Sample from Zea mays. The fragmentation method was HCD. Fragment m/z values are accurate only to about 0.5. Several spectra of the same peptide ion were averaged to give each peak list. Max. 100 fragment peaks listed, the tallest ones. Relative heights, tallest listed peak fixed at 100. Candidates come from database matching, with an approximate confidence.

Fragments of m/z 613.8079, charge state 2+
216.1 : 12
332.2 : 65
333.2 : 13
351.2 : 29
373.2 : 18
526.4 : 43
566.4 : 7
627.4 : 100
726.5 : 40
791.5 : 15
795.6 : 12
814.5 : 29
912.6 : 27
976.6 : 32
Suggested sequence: YSVSVTAPAGM(ox)K 0.60
Fragment annotation:
* 332.2 = b3-H2O
* 976.6 = y10
* 351.2 = y3